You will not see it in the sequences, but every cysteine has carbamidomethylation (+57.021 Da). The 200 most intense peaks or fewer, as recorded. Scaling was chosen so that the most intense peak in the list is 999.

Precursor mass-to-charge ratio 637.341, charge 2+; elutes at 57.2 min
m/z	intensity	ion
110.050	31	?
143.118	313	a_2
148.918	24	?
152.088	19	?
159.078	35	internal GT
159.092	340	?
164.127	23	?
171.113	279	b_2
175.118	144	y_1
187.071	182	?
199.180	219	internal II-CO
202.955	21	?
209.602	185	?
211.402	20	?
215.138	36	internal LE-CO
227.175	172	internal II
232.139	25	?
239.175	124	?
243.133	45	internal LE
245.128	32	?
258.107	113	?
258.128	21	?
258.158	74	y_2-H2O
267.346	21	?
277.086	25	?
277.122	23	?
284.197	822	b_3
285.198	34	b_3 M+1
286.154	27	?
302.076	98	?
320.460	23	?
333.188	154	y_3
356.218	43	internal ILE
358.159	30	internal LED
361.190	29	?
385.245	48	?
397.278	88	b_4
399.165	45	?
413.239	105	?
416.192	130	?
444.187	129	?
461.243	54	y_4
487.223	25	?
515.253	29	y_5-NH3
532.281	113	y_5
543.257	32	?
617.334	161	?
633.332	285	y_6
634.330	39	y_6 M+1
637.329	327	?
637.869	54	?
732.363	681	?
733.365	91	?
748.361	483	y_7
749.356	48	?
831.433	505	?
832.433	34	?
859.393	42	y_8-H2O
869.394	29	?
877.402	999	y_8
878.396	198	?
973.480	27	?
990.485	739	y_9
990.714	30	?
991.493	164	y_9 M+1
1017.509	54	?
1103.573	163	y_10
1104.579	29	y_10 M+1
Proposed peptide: GIILEDTAQGTR
ID confidence: 99%
Calculated mass: 1272.6674 Da; Intensity explained: 57%; Bond coverage: 9 of 11; Protein: Cysteine--tRNA ligase (cysS, A0A3S6QMX7); Neutral mass: 1272.667 Da; Stretches of unproven order: G1-I2, G10-T11

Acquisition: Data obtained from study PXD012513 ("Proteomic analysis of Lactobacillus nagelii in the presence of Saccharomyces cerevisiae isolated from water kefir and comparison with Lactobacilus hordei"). Recorded for this sample: organism: Liquorilactobacillus hordei; strain: TMW 1.1822; material: whole culture cells; treatment: none (single culture); time: 10 hour; medium: water kefir medium. Digestion was done with trypsin. Recorded with HCD fragmentation (instrument: Q Exactive HF).